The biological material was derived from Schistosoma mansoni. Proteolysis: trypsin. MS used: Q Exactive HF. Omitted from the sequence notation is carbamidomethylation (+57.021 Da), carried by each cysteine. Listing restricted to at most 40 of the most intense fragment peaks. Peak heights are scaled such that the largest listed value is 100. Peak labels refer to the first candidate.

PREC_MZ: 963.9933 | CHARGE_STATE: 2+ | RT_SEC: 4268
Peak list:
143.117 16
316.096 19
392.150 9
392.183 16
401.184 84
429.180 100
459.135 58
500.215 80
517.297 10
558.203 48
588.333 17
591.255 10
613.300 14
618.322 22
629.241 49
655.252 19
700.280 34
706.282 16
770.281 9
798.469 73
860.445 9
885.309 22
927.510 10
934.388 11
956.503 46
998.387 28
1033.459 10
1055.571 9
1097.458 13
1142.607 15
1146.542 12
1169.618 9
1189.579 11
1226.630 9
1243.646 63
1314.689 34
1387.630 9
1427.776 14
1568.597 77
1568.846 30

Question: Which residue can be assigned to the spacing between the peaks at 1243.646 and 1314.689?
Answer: A gap of 71.043 fits alanine (A), residue mass 71.037.

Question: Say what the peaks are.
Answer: y4+ at 517.297, y5+ at 588.333, y7+ at 798.469, y8+ at 927.510, y10+ at 1142.607, y11+ at 1243.646, y12+ at 1314.689, y13+ at 1427.776, b3+ at 316.096, b4+ at 429.180, b5+ at 500.215, b6+ at 613.300, y11-NH3+ at 1226.630, a4+ at 401.184

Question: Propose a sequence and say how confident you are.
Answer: (-17.03)-QM(+15.99)GIALATTNEPLAQLEK, almost certain
Likely also present: RVDELTIEVNTLTSQNSQLESENLR, 3+, precursor 963.49. Ions: y5+ at 618.322, y7+ at 860.445, b8+ at 956.503, b9+ at 1055.571, b10+ at 1169.618, y10+ at 1189.579